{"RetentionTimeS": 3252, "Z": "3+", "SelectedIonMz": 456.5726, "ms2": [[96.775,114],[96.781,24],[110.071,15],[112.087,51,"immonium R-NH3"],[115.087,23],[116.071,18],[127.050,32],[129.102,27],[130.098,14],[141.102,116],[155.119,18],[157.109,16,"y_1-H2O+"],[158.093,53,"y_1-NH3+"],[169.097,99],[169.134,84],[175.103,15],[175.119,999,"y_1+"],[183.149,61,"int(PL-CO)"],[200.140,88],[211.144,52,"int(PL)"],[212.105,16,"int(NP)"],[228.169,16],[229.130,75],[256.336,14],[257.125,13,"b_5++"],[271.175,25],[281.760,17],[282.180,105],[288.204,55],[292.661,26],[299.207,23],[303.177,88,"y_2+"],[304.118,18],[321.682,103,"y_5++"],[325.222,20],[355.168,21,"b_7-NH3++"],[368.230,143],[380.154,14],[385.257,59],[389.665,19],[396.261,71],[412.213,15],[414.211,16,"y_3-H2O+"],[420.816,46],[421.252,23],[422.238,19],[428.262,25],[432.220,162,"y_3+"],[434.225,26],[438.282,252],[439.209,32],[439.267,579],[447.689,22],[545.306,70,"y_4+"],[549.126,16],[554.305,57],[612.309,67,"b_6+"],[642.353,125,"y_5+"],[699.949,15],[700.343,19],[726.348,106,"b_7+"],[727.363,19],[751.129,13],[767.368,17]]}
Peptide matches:
#1 GDSRPVNPLEQR (99%)
Modified residues: none
Formula: C56H94N20O20
Monoisotopic mass: 1366.6953 Da
Precursor error: +0.5 ppm
Matched intensity: 44%
Bonds covered: 7 of 11
Protein match: Bifunctional protein HldE (hldE, Q7AAQ7)
Protein positions: 385-396
Order not shown by the fragments: G1-P5

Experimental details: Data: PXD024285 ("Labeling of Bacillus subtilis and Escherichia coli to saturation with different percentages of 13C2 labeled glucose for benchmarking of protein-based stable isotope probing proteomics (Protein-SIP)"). Species in the dataset: Escherichia coli and Bacillus subtilis subsp. subtilis 6051-HGW. Sample details: strain: K12; material: cells; medium: M9 minimal medium with glucose; treatment: glucose-2-13C labeling; dose: 0% 13C2 glucose (natural abundance). Protease for the digest: trypsin. Fragmentation: HCD; instrument: Q Exactive Plus.